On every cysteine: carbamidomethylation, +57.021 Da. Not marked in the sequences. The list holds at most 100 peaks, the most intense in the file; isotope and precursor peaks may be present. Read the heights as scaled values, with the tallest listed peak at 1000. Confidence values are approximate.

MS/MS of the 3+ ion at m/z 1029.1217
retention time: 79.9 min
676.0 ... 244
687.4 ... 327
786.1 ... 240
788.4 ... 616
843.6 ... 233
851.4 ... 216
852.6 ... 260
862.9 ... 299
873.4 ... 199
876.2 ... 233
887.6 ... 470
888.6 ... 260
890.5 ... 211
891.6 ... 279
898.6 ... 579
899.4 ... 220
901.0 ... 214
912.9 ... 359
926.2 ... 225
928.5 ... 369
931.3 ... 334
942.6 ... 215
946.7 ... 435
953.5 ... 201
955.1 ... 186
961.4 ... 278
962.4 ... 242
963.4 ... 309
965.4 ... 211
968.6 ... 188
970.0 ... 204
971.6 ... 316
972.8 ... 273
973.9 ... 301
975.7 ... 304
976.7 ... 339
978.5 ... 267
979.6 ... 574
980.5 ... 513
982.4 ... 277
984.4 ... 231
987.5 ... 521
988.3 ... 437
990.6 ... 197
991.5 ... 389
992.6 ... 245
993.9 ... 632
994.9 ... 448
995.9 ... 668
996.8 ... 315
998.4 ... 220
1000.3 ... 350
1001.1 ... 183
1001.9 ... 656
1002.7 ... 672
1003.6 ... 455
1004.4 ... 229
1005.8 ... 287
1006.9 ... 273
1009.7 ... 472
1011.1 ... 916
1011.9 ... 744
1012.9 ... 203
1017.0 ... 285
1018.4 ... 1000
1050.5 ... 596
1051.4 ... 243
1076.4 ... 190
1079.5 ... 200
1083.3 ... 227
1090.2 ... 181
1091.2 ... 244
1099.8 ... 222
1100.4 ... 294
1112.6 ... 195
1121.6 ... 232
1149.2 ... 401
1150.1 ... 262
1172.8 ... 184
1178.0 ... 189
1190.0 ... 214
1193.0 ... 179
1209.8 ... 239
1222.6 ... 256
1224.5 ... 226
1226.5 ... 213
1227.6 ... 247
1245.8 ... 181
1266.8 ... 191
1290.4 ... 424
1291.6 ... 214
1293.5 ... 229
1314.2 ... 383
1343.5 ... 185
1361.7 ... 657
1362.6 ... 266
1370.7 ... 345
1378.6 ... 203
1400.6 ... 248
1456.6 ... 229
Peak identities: 687.4 -> y6 | 788.4 -> y7 +T | 887.6 -> y8 +V | 1050.5 -> y9 +Y | 1121.6 -> y10 +A | 862.9 -> y16++ | 898.6 -> y17++ +A | 1400.6 -> y27++ | 890.5 -> b9 | 961.4 -> b10 +A | 1076.4 -> b11 +D | 1290.4 -> b13 +DV | 1018.4 -> b21++ | 1314.2 -> b26++ | 1370.7 -> b27++ +L | 1361.7 -> b14 or b27-H2O++ | 888.6 -> y8 M+1 | 1051.4 -> y9 M+1 | 1291.6 -> b13 M+1
Candidate peptides: {"LDGPGESSFADDVASDDDGNAYVTDILGNR": 0.90}
Modifications: none; Molecular formula: C128H193N35O54; Precursor error: +0.0 ppm; Share of listed intensity explained: 23%; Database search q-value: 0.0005; Precursor neutral mass: 3084.343 Da

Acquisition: Cleavage enzyme: trypsin. Fragmentation type: CID. The fragment scans are low resolution (about ±0.5 m/z).